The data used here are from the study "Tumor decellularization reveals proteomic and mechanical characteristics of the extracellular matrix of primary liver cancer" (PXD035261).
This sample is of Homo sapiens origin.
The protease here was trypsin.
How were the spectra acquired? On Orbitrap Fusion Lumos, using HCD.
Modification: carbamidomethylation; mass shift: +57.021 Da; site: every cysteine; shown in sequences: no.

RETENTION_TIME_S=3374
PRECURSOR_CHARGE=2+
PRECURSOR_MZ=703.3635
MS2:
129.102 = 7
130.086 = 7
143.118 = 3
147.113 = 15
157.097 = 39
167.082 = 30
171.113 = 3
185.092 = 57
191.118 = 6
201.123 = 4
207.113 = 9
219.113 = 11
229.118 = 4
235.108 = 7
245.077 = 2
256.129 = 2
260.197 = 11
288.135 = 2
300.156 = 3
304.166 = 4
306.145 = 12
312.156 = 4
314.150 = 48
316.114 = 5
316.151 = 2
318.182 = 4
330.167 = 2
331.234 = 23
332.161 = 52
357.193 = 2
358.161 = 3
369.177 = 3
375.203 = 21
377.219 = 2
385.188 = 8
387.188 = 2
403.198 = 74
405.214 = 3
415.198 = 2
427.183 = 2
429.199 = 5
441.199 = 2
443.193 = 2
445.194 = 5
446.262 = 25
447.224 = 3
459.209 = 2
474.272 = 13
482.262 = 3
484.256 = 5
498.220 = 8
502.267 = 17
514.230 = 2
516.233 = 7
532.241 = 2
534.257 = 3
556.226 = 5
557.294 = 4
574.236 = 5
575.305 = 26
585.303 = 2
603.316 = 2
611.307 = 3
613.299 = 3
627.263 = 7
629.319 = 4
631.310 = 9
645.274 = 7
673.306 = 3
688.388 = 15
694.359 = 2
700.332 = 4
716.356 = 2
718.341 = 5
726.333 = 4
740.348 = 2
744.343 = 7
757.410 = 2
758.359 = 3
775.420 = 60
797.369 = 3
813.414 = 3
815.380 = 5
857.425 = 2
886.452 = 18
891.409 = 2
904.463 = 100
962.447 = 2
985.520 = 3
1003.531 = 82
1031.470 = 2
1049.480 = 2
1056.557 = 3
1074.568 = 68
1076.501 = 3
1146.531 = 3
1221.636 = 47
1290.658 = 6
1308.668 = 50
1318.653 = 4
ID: PSFAVESIEDALK
Estimated probability: 0.99
Monoisotopic mass: 1404.7137 Da; Error: -0.9 ppm; Backbone bonds with an ion: 12 of 12; From protein: Carbamoyl-phosphate synthase [ammonia], mitochondrial (CPS1, P31327); Neutral mass: 1404.712 Da; Specificity: one end was not made by the enzyme
Fragment assignments: 904.463 = y8 | 1003.531 = y9 | 403.198 = b4 | 1074.568 = y10 | 775.420 = y7 | 185.092 = b2 | 332.161 = b3 | 1308.668 = y12 | 314.150 = b3-H2O | 1221.636 = y11 | 157.097 = a2 | 167.082 = b2-H2O | 575.305 = y5 | 446.262 = y4 | 331.234 = y3 | 375.203 = a4 | 886.452 = y8-H2O | 502.267 = b5 | 147.113 = y1 | 688.388 = y6 | 474.272 = a5 | 306.145 = internal-SFA | 260.197 = y2 | 219.113 = internal-FA | 631.310 = b6 | 207.113 = internal-SF-CO | 385.188 = b4-H2O | 129.102 = y1-H2O | 235.108 = internal-SF | 130.086 = y1-NH3 | 191.118 = internal-FA-CO | 1290.658 = y12-H2O | 445.194 = internal-SIED | 484.256 = b5-H2O | 316.114 = internal-EDA | 718.341 = b7 | 429.199 = internal-IEDA | 318.182 = internal-FAV | 700.332 = b7-H2O | 312.156 = internal-ESI-H2O | 557.294 = y5-H2O | 304.166 = a3 | 229.118 = internal-VE | 201.123 = internal-SI | 813.414 = b8-H2O | 1056.557 = y10-H2O | 171.113 = internal-AV | 405.214 = internal-SFAV | 300.156 = internal-AVE | 447.224 = internal-FAVE | 358.161 = internal-IED | 143.118 = internal-AV-CO | 1146.531 = b11 | 985.520 = y9-H2O | 613.299 = b6-H2O | 330.167 = internal-ESI | 387.188 = internal-AVES | 459.209 = internal-ESIE | 603.316 = a6 | 245.077 = internal-ED | 316.151 = internal-VES | 694.359 = parent-H2O^2+ | 757.410 = y7-H2O | 288.135 = internal-SFA-H2O